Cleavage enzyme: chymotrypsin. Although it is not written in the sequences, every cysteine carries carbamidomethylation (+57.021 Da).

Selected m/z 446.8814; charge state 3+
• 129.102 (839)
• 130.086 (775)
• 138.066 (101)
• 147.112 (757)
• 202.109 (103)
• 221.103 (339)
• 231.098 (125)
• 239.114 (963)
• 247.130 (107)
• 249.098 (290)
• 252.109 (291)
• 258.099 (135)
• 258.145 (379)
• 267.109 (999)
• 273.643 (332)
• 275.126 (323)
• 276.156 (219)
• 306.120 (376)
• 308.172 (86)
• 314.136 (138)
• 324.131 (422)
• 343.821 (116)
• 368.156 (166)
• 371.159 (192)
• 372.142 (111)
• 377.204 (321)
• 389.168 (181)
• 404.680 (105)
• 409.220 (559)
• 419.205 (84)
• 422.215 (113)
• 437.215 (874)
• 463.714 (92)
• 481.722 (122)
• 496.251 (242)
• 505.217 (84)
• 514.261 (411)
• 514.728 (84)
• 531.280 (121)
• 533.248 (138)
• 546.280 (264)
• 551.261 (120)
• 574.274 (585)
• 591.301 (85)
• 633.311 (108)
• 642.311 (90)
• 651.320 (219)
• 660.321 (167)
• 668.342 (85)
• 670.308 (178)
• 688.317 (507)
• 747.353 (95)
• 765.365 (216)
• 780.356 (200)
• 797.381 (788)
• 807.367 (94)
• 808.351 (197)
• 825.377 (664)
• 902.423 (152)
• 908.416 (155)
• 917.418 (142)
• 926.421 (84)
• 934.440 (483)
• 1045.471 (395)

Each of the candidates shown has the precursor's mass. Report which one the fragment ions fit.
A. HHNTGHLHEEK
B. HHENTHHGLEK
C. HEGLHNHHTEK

Best fit: C

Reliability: 0.99
Labelled peaks:
y1-H2O 129.102
y1-NH3 130.086
y1 147.112
internal TE 231.098
a2 239.114
internal HH-CO 247.130
b2-H2O 249.098
internal HN 252.109
y2-H2O 258.145
b2 267.109
internal HH 275.126
y2 276.156
b3-H2O 306.120
internal GLH 308.172
b3 324.131
internal HTE 368.156
y3 377.204
internal HNH 389.168
b7-NH3^2 404.680
a4 409.220
b4-H2O 419.205
internal GLHN 422.215
b4 437.215
b8^2 481.722
y4-H2O 496.251
internal HHTE 505.217
y4 514.261
a5 546.280
b5 574.274
y5-H2O 633.311
y5 651.320
a6 660.321
b6-H2O 670.308
b6 688.317
y6-H2O 747.353
y6 765.365
a7 797.381
b7-H2O 807.367
b7-NH3 808.351
b7 825.377
y7 902.423
b9-H2O 1045.471